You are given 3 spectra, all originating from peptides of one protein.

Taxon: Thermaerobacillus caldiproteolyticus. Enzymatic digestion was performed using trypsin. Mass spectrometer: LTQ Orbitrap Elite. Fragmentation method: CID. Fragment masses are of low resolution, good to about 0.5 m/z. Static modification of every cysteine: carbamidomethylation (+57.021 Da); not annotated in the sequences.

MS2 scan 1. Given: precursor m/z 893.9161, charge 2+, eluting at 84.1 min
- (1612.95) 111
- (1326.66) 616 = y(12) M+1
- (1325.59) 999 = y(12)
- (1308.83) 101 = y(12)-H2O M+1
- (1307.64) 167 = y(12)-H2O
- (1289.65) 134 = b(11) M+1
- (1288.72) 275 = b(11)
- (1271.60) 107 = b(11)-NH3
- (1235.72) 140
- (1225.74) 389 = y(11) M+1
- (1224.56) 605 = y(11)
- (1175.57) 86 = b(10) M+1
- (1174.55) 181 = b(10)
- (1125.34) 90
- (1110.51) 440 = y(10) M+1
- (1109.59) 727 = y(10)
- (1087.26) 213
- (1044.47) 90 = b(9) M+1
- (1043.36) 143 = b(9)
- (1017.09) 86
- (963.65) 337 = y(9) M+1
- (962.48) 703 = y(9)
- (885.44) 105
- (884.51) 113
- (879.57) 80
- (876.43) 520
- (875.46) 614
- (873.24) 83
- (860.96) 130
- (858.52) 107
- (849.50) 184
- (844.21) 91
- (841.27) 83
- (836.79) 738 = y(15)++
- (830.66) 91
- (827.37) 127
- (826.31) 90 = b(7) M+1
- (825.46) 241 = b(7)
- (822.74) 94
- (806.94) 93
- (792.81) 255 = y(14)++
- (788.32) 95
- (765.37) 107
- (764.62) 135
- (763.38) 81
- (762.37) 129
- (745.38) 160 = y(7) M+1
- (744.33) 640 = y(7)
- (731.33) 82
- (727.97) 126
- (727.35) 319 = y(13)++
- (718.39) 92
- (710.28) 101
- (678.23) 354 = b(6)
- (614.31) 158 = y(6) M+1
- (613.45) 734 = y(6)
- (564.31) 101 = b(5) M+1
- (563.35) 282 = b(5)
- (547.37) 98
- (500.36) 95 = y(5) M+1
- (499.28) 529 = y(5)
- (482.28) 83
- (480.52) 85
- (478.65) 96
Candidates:
1) DSMKTDFAFMNPGGIR (0.99)

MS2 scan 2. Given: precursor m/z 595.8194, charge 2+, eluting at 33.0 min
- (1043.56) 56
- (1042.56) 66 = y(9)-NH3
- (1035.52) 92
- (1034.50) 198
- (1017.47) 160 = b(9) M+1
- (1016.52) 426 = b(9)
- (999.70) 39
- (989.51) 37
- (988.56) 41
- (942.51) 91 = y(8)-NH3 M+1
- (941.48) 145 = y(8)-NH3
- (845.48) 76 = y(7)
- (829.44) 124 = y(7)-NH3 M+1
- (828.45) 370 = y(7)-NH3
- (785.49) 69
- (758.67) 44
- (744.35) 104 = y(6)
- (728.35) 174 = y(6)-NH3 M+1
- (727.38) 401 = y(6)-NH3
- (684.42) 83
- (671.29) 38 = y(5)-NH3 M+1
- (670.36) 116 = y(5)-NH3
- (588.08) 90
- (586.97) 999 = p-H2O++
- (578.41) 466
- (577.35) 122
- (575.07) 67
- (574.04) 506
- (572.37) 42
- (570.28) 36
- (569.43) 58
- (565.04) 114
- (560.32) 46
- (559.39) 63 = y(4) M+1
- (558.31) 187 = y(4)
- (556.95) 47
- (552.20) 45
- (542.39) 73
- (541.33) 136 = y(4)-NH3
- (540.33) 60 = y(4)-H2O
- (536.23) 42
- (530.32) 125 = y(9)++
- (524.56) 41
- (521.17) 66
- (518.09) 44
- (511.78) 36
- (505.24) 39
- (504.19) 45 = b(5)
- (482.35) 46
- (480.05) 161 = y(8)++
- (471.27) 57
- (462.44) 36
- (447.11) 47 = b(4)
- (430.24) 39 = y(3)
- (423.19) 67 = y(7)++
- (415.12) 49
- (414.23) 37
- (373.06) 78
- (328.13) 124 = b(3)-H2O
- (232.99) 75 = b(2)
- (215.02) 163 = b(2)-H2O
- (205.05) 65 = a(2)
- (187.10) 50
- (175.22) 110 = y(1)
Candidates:
1) MTLTGEQVRR (0.99)

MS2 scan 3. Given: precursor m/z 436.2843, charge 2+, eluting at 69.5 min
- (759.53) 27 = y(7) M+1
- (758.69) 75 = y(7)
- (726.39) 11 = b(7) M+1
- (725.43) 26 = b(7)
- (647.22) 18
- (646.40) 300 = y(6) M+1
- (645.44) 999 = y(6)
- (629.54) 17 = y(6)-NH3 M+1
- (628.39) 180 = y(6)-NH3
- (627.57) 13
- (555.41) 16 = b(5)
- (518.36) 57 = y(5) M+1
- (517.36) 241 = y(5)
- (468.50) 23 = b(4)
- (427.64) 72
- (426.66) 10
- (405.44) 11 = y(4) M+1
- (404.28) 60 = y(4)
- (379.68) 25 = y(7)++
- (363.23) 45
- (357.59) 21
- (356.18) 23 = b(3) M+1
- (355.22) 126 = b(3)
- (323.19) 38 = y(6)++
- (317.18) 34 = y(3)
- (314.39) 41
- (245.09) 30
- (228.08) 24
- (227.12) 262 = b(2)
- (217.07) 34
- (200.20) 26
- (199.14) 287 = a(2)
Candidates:
1) ILQISGLK (0.99)

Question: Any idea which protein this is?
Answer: 5'-nucleotidase (HNR31_002653, A0A7W0C0T8).

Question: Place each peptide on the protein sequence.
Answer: DSMKTDFAFMNPGGIR (386-401), MTLTGEQVRR (427-436), ILQISGLK (449-456).

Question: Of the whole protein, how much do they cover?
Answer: Residue count: 34 covered of 543 total (6%).